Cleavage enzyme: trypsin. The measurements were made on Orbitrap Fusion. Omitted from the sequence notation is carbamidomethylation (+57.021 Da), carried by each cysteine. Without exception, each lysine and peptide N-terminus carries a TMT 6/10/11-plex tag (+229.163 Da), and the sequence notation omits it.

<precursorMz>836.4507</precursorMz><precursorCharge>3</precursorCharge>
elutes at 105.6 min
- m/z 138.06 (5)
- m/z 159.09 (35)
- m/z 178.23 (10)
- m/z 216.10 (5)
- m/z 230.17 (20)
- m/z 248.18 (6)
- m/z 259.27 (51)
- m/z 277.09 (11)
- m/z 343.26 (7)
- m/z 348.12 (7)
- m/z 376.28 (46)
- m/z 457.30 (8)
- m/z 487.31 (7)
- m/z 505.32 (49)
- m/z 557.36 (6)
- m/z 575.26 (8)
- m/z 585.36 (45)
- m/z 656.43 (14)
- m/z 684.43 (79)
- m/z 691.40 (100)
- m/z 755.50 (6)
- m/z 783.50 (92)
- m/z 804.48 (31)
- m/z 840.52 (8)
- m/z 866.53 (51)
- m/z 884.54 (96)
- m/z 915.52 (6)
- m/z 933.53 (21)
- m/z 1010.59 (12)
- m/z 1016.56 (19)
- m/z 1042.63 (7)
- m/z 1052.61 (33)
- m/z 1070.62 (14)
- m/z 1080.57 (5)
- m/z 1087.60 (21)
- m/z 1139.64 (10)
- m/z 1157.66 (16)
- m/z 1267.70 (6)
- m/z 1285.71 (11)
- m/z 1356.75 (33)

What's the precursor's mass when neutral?
2506.330 Da [(m/z − 1.00728) × 3].

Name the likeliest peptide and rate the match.
INQVVTWSQAAM(+15.99)EIWEK 99%

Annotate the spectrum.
{"immonium W": 159.09, "internal-SQ": 216.10, "whole tag": 230.17, "internal-M(+15.99)E": 277.09, "b1": 343.26, "internal-AM(+15.99)E": 348.12, "y1": 376.28, "b2": 457.30, "y2-H2O": 487.31, "y2": 505.32, "a3": 557.36, "b3": 585.36, "a4": 656.43, "b4": 684.43, "y3": 691.40, "a5": 755.50, "b5": 783.50, "y4": 804.48, "b6-H2O": 866.53, "b6": 884.54, "y5-H2O": 915.52, "y5": 933.53, "y6-CH4SO": 1016.56, "a7": 1042.63, "b7-H2O": 1052.61, "b7": 1070.62, "y6": 1080.57, "y7-CH4SO": 1087.60, "b8-H2O": 1139.64, "b8": 1157.66, "b9-H2O": 1267.70, "b9": 1285.71, "b10": 1356.75}

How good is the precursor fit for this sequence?
With a calculated m/z of 836.4505, the error comes to +0.3 ppm.

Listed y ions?
y1, y2, y3, y4, y5 and y6.